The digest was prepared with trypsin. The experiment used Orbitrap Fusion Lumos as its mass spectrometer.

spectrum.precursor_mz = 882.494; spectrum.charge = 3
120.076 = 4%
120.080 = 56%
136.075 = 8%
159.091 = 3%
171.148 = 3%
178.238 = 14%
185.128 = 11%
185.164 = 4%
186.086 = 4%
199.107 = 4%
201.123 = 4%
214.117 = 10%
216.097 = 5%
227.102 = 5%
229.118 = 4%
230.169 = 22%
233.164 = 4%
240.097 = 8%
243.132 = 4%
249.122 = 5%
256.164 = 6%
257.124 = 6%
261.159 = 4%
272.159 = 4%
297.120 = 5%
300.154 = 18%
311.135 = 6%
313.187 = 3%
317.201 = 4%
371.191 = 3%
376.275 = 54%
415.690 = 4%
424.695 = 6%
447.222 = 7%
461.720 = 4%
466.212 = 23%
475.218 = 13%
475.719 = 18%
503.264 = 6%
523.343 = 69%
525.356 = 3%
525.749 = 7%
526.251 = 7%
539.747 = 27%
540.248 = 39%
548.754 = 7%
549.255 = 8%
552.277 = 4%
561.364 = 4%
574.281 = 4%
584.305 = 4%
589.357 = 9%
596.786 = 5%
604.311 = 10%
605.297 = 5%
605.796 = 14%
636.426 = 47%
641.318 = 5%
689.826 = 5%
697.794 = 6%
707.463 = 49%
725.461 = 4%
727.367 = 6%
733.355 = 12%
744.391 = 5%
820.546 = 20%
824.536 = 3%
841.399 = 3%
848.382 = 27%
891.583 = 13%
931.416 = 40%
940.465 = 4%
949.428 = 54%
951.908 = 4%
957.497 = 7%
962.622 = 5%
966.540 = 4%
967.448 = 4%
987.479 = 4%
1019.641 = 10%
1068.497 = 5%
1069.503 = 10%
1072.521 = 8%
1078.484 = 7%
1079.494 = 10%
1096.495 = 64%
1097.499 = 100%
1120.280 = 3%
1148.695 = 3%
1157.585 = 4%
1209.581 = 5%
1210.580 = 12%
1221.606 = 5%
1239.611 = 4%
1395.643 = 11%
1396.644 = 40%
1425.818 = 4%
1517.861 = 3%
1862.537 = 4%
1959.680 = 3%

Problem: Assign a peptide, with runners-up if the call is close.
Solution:
- VNTSSALANVDLALEQGAALALFK[TMT6plex]	98%

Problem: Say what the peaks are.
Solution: 120.080: imm F, 214.117: b2, 230.169: tag ion, 256.164: internal-ALA, 257.124: internal-QGA, 272.159: internal-SAL, 300.154: internal-DLA, 313.187: internal-GAAL, 371.191: internal-LEQ, 376.275: y1, 523.343: y2, 636.426: y3, 707.463: y4, 744.391: b8, 820.546: y5, 841.399: b9-NH3, 891.583: y6, 940.465: b10-NH3, 957.497: b10, 962.622: y7, 1019.641: y8, 1072.521: b11, 1239.611: b13-NH3